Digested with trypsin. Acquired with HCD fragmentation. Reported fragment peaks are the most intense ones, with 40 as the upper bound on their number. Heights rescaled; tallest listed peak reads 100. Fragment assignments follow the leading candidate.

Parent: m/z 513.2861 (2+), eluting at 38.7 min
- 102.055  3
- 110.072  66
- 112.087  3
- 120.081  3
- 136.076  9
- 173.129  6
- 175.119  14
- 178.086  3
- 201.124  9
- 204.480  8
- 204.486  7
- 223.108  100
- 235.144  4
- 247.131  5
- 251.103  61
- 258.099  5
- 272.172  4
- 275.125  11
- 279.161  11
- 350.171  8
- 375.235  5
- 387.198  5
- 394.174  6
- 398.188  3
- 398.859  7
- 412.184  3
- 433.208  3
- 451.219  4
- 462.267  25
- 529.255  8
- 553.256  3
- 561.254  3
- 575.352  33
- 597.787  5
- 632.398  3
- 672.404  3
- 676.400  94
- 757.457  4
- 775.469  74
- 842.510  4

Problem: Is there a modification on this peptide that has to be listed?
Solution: No, nothing to report.

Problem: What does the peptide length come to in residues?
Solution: The peptide is 9 residues long.

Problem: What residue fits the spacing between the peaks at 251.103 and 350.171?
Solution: Here the gap is 99.068, a match for valine (V) with its residue mass of 99.068.

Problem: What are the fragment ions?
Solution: 223.108 = a2, 676.400 = y6, 775.469 = y7, 251.103 = b2, 575.352 = y5, 462.267 = y4, 175.119 = y1, 201.124 = int. VT, 136.076 = imm Y, 350.171 = b3, 173.129 = int. VT-CO, 375.235 = y3, 757.457 = y7-H2O, 451.219 = b4, 433.208 = b4-H2O, 112.087 = imm R-NH3

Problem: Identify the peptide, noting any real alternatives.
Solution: SYVTLSSLR (0.99)

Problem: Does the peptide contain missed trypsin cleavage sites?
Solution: Zero missed sites.

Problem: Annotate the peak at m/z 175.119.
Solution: The peak at m/z 175.119 is y1: the last residue (R), charge 1+.

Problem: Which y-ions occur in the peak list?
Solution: y1, y3, y4, y5, y6 and y7.